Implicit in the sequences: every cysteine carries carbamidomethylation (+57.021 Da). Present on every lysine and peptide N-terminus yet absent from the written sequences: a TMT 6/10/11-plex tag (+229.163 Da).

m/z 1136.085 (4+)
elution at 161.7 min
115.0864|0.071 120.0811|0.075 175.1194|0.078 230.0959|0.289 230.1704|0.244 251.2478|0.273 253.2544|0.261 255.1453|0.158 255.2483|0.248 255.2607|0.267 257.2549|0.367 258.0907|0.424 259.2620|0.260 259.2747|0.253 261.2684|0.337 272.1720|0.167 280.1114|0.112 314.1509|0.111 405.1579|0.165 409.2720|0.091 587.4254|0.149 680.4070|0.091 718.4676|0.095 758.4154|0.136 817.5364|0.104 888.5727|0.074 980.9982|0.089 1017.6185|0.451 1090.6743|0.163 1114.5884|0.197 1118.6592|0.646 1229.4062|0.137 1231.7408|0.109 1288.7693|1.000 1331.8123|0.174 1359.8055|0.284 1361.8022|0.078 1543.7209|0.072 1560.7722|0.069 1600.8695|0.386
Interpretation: KMVAETLGAPCFFSLQVEDEDDKENIESNLTAPR (fairly high)
Chemical formula: C189[13C]12H321N46[15N]3O65S2; Cleavages seen: 13 of 33; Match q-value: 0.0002; Observed mass: 4540.311 Da; Order not shown by the fragments: P10-E24, N25-E27, S28-A32
Peak assignments: 120.0811 [imm(F)], 175.1194 [y1], 230.0959 [int(PC-CO)], 230.1704 [intact tag], 255.1453 [y2-NH3], 258.0907 [int(PC)], 272.1720 [y2], 405.1579 [int(PCF)], 409.2720 [b3(2+)], 587.4254 [b1], 680.4070 [b9(2+)], 718.4676 [b2], 758.4154 [y7], 817.5364 [b3], 888.5727 [b4], 1017.6185 [b5], 1090.6743 [a6], 1114.5884 [y10], 1118.6592 [b6], 1231.7408 [b7], 1288.7693 [b8], 1331.8123 [a9], 1359.8055 [b9]

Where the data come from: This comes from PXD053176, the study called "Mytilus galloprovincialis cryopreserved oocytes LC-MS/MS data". The sample originates from Mytilus galloprovincialis. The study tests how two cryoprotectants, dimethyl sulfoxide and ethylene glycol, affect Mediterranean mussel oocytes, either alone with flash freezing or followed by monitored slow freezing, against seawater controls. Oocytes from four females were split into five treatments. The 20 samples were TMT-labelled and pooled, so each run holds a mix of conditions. The sample: material: oocytes; multiplexed conditions: seawater control, DMSO 1.5 M, ethylene glycol 1.5 M, each cryoprotectant with flash freezing or monitored slow freezing; fraction: 6. Protease: trypsin. Note that the instrument was LTQ Orbitrap Elite.